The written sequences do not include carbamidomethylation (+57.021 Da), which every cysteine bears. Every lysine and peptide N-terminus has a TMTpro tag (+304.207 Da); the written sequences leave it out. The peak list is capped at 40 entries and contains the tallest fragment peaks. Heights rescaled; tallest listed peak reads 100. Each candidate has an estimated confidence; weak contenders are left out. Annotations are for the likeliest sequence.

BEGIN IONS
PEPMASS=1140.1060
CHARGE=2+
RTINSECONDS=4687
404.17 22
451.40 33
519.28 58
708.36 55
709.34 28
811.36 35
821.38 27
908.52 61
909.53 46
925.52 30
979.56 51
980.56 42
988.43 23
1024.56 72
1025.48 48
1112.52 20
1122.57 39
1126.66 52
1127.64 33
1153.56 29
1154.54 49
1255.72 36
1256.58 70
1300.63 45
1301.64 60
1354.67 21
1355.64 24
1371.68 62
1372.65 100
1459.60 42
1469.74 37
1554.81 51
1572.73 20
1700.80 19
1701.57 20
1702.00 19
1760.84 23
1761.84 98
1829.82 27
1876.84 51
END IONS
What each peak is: 451.40 [y1]; 708.36 [y3]; 821.38 [y4]; 908.52 [y5]; 979.56 [y6]; 1126.66 [y7]; 1255.72 [y8]; 1760.84 [y12]; 404.17 [b1]; 519.28 [b2]; 811.36 [b4]; 925.52 [b5]; 1024.56 [b6]; 1153.56 [b7]; 1300.63 [b8]; 1371.68 [b9]; 1700.80 [b12]; 1354.67 [y9 or b9-NH3]; 709.34 [y3 isotope]; 909.53 [y5 isotope]; 1025.48 [b6 isotope]; 1127.64 [y7 isotope]
What it could be:
* VDYENVEFASIEQK (99%)
Matched intensity: 53%
Bond coverage: 12 of 13
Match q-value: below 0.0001
Protein: Maltose/maltodextrin ABC transporter, substrate binding periplasmic protein MalE (KY5_2223, A0A291Q685)

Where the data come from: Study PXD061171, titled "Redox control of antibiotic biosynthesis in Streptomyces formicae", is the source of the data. Organism: Streptomyces formicae. Experimental condition: material: whole-cell biomass; medium: SFM agar; time: 5 days growth. The sample was digested using trypsin. The peptide ions were fragmented by CID; the mass spectrometer was Orbitrap Eclipse. Fragment m/z values are accurate only to about 0.5.